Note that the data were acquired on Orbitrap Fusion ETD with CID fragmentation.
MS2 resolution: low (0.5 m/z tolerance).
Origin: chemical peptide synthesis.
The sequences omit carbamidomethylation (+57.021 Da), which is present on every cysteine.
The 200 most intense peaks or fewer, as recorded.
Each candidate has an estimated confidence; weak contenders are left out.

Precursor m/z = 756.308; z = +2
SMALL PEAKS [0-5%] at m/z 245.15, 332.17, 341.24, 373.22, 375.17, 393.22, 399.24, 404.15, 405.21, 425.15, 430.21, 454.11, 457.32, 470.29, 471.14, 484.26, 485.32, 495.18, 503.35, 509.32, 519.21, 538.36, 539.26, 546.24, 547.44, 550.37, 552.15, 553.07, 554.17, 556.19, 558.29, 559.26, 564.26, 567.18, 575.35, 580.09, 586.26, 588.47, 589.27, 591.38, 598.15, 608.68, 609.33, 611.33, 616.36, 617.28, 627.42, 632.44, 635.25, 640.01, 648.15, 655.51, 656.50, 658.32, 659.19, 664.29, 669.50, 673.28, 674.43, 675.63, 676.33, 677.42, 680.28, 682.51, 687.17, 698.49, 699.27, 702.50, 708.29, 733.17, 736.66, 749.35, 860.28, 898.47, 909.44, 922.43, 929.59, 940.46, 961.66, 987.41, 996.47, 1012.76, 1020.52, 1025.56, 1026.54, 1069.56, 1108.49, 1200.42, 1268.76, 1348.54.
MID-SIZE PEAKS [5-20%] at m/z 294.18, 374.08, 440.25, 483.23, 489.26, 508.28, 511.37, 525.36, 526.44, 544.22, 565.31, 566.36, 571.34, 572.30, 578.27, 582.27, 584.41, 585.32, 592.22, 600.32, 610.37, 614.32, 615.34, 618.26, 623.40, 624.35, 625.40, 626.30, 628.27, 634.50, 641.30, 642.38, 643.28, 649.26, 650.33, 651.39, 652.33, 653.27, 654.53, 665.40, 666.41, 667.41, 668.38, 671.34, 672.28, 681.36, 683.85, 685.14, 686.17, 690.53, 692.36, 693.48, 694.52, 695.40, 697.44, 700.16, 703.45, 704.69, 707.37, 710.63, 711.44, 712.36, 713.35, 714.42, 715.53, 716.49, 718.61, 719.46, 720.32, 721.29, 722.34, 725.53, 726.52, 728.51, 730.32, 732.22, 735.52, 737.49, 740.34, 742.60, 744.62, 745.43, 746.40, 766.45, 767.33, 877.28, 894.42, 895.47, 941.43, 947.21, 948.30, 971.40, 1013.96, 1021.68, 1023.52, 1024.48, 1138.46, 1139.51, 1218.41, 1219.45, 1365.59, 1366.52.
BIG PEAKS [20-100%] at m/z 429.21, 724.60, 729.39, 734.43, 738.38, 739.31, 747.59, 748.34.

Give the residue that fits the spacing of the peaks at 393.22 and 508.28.
Measured gap 115.06 versus residue mass 115.03: a match to aspartate (D).

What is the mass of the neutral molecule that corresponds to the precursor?
Subtract 1.00728 from the m/z and multiply the result by 2: 1510.601 Da.

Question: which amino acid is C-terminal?
It is lysine (K).

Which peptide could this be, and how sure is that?
DEEDEQNSGDVFK
Est. probability: 0.99
Competing matches: none close

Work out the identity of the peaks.
245.15 (b2+); 294.18 (y2+); 374.08 (b3+); 393.22 (y3+); 471.14 (b4-H2O+); 508.28 (y4+); 565.31 (y5+); 566.36 (y5+ 13C); 618.26 (b5+); 634.50 (y11++); 652.33 (y6+); 747.59 (precursor-H2O++); 766.45 (y7+); 767.33 (y7+ 13C); 860.28 (b7+); 894.42 (y8+); 1023.52 (y9+); 1138.46 (y10+); 1139.51 (y10+ 13C); 1218.41 (b11+); 1219.45 (b11+ 13C); 1365.59 (b12+); 1366.52 (b12+ 13C)

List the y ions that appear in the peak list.
y2, y3, y4, y5, y6, y7, y8, y9, y10 and y11.

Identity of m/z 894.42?
m/z: 894.42 | Ion: y8+ | Description: the last 8 residues (QNSGDVFK), charge 1+

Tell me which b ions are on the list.
b2, b3, b5, b7, b11 and b12.